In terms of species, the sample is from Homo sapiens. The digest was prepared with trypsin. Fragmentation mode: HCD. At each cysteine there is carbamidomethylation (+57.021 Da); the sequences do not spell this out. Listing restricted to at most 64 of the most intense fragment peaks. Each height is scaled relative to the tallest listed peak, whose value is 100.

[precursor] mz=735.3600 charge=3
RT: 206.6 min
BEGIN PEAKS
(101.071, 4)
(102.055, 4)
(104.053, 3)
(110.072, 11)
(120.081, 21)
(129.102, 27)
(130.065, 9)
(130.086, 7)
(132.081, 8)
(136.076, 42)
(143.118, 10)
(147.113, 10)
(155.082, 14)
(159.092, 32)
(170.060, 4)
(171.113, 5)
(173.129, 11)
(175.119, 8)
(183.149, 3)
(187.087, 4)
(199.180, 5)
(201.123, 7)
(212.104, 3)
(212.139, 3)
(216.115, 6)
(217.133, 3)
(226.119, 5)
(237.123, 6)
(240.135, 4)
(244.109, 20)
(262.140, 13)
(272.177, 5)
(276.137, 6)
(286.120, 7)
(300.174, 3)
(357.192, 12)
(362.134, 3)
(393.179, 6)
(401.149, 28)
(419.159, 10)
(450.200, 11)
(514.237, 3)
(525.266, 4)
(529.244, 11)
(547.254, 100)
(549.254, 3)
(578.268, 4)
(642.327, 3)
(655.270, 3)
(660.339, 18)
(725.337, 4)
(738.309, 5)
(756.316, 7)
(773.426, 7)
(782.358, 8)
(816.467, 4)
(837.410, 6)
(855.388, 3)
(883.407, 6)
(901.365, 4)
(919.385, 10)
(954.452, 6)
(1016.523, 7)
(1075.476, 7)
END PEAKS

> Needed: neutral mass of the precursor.
It is 2203.058 Da, since (m/z − 1.00728) × 3 gives that value.

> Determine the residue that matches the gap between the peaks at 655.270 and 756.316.
Spacing 101.046 -> threonine (T), residue mass 101.048.

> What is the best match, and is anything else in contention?
M[+15.9949]KTYDTYVGIGWLIPGMDK, probability 0.90

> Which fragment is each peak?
{"y5": 547.254, "imm(Y)": 136.076, "imm(W)": 159.092, "internal-PGMD": 401.149, "y1-18": 129.102, "internal-GW": 244.109, "y6": 660.339, "internal-PG": 155.082, "y2": 262.140, "internal-IGW": 357.192, "y5-18": 529.244, "y4": 450.200, "y1": 147.113, "internal-GI-28": 143.118, "b7": 919.385, "y7": 773.426, "y1-17": 130.086, "b9": 1075.476, "b6": 756.316, "internal-PGM": 286.120, "y9": 1016.523, "b2": 276.137, "y3": 393.179, "internal-GW-28": 216.115, "b8-64": 954.452, "internal-GI": 171.113, "b6-18": 738.309, "y6-18": 642.327, "imm(M)": 104.053, "b5": 655.270, "b2-64": 212.139, "b7-64": 855.388}